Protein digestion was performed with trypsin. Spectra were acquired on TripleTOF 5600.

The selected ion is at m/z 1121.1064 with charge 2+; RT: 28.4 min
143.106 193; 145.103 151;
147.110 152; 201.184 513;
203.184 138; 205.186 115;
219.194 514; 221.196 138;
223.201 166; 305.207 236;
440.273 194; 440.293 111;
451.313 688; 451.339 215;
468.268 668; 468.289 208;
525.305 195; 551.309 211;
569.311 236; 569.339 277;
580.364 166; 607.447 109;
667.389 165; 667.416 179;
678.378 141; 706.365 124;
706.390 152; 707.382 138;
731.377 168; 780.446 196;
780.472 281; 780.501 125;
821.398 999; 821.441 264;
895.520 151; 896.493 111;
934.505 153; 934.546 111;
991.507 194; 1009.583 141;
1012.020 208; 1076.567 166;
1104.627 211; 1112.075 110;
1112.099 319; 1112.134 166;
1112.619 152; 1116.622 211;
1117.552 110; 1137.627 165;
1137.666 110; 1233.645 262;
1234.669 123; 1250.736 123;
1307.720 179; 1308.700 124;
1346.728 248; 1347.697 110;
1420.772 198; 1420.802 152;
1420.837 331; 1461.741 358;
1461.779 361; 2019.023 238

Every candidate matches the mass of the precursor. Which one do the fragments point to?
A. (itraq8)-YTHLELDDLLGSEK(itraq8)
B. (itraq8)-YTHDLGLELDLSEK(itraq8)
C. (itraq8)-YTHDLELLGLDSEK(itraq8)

(B)
The counts of b and y ions that match are 6 for A, 20 for B and 12 for C.

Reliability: 0.99
Labelled peaks: 451.313 -> y1, 580.364 -> y2, 667.389 -> y3, 780.472 -> y4, 895.520 -> y5, 1137.627 -> y7, 1250.736 -> y8, 1307.720 -> y9, 1420.837 -> y10, 468.268 -> b1, 569.311 -> b2, 706.390 -> b3, 821.398 -> b4, 934.505 -> b5, 991.507 -> b6, 1104.627 -> b7, 1233.645 -> b8, 1346.728 -> b9, 1461.741 -> b10, 731.377 -> b10++, 551.309 -> b2-H2O, 440.273 -> a1, 678.378 -> a3, 1112.099 -> p-H2O++, 1112.619 -> p-NH3++, 305.207 -> whole tag, 707.382 -> b3 isotope, 1234.669 -> b8 isotope